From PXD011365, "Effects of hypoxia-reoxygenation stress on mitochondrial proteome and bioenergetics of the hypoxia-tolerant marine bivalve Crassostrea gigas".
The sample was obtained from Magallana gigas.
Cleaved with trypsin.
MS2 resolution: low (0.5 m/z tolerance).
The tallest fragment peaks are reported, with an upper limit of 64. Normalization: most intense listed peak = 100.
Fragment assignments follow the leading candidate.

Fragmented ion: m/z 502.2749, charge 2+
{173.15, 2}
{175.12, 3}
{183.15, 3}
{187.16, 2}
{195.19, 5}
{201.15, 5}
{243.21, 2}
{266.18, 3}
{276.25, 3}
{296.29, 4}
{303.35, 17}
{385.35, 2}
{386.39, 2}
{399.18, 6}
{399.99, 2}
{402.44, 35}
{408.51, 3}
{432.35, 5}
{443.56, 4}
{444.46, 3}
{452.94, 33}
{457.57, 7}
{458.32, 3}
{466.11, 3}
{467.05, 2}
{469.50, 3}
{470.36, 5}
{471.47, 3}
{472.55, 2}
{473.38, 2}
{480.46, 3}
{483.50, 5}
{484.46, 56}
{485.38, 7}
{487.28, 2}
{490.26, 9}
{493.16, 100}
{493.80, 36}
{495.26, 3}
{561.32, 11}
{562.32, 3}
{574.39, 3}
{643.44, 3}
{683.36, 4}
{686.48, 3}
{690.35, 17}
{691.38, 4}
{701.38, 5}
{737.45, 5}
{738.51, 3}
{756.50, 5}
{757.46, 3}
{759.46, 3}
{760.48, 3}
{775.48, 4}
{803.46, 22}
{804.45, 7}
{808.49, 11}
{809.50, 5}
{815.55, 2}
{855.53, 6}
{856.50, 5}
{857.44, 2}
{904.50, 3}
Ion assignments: 175.12: y1 +R | 303.35: y2 +K | 432.35: y3 +E | 561.32: y4 +E | 690.35: y5 +E | 803.46: y6 +L | 402.44: y6^2 | 904.50: y7 +T | 452.94: y7^2 | 201.15: b2 +VT | 701.38: b6 | 183.15: b2-H2O | 296.29: b3-H2O | 683.36: b6-H2O | 173.15: a2 | 493.16: precursor-H2O^2 | 562.32: y4+i | 691.38: y5+i | 804.45: y6+i
Leading candidate: VTLEEEKR
Probability: 0.99
Close rivals: -
Modified residues: none | Theoretical neutral mass: 1002.5346 Da | Intensity explained: 52% | Bond coverage: 7 of 7 | Neutral mass: 1002.535 Da | Stretches of unproven order: none